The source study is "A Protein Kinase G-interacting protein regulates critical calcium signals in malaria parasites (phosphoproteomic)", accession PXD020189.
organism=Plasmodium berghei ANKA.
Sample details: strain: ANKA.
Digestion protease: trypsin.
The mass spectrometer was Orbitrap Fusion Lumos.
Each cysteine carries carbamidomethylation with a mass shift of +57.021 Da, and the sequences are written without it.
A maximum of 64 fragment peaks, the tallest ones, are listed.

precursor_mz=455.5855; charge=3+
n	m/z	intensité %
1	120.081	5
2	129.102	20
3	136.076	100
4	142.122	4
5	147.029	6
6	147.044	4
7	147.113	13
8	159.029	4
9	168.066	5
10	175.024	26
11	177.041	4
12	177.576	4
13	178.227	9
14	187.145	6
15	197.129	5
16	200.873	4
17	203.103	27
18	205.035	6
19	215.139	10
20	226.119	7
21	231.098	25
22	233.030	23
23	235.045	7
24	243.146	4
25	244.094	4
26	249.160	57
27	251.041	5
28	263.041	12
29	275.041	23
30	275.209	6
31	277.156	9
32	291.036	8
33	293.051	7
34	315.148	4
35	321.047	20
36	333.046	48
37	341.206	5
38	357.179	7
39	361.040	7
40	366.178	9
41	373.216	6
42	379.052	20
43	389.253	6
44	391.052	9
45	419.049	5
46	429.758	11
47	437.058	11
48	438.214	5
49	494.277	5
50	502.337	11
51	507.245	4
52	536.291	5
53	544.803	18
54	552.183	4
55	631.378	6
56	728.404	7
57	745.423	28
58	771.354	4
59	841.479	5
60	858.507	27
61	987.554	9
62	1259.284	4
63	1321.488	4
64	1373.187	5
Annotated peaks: 147.113 is y1 +K, 275.209 is y2 +K, 389.253 is y3 +N, 502.337 is y4 +L, 631.378 is y5 +E, 745.423 is y6 +N, 373.216 is y6²⁺, 858.507 is y7 +I, 429.758 is y7²⁺, 987.554 is y8 +E, 494.277 is y8²⁺, 544.803 is y9²⁺ +T, 277.156 is b2 +YI, 507.245 is b4 +TE, 129.102 is y1-H2O, 728.404 is y6-NH3, 841.479 is y7-NH3, 536.291 is y9-NH3²⁺, 249.160 is a2, 187.145 is IT-CO internal, 197.129 is IT-H2O internal, 203.103 is TE-CO internal, 215.139 is IT internal, 231.098 is TE internal, 243.146 is NK internal, 244.094 is NE internal, 357.179 is EIN internal, 136.076 is Imm-Y
Match: YITEINELNKK
Posterior probability: 99%
Modifications: none; Elemental formula: C61H101N15O20; Calculated mass: 1363.7347 Da; Share of listed intensity explained: 56%; Bonds covered: 9 of 10; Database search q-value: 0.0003; Neutral mass: 1363.735 Da